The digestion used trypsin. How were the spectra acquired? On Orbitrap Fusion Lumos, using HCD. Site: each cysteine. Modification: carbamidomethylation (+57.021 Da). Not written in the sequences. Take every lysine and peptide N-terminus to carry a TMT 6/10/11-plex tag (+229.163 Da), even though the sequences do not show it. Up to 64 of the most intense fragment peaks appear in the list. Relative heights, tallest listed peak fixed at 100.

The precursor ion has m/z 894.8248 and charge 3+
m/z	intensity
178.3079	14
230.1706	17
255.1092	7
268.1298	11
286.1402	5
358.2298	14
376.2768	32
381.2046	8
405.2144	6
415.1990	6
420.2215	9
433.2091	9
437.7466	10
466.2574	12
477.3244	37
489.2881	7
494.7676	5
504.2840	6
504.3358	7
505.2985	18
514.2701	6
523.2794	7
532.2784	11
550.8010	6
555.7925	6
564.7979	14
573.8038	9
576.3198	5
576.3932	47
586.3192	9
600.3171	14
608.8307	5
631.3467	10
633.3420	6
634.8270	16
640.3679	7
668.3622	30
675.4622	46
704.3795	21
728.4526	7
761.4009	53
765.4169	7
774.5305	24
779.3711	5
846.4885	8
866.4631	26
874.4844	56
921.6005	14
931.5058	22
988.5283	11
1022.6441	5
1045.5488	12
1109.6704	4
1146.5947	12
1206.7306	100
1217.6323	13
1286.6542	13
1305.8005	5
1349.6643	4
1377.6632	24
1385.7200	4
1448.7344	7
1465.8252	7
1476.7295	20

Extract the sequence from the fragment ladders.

Charge 3+ and m/z 894.8248 put the neutral mass of the precursor at 2681.453 Da.

Take water plus a proton (19.018) as the start and read the y series from the C-terminus:
y1 376.2768: +357.2590 = K(+229.16)
y2 477.3244: +101.0476 = T
y3 576.3932: +99.0688 = V
y4 675.4622: +99.0690 = V
y5 774.5305: +99.0683 = V
y6 921.6005: +147.0700 = F
y7 1022.6441: +101.0436 = T
y8 1109.6704: +87.0263 = S
y9 1206.7306: +97.0602 = P
y10 1305.8005: +99.0699 = V
y11 1465.8252: +160.0247 = C(+57.02)
From the last y ion up to MH+: 1216.63 = a stretch of undetermined residues

For the b series, read from the N-terminus and start from a proton (1.007):
b ion 489.2881: +488.2808 = a gap (could be C(+57.02) + V, or M + Q, after taking off the terminal +229.16, in either order)
b ion 576.3198: +87.0317 = S
b ion 633.3420: +57.0222 = G
b ion 704.3795: +71.0375 = A
b ion 761.4009: +57.0214 = G
b ion 874.4844: +113.0835 = L/I
b ion 931.5058: +57.0214 = G
b ion 988.5283: +57.0225 = G
b ion 1045.5488: +57.0205 = G
b ion 1146.5947: +101.0459 = T
b ion 1217.6323: +71.0376 = A
b ion 1377.6632: +160.0309 = C(+57.02)
b ion 1476.7295: +99.0663 = V

What the steps support is <gap 488.2808>SGAGLGGGTACVPSTFVVVTK; they leave the rest open. Mass does not tell L from I, so L stands for either.

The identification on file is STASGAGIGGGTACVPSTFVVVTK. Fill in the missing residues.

488.2808 Da is (+229.16)-STA, whose residues add up to 488.280.
Peptide mass: 2681.446 Da (calculated).

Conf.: firm, 99%
Fragment annotation: cleaved tag 230.1706; PST-H2O internal 268.1298; PST internal 286.1402; y1 376.2768; PSTF internal 433.2091; y2 477.3244; b3 489.2881; PSTFV internal 532.2784; b4 576.3198; y3 576.3932; PSTFVV internal 631.3467; b5 633.3420; y4 675.4622; b6 704.3795; b7 761.4009; y5 774.5305; a8 846.4885; b8 874.4844; y6 921.6005; b9 931.5058; b10 988.5283; y7 1022.6441; b11 1045.5488; y8 1109.6704; b12 1146.5947; y9 1206.7306; b13 1217.6323; y10 1305.8005; a14 1349.6643; b14 1377.6632; a15 1448.7344; y11 1465.8252; b15 1476.7295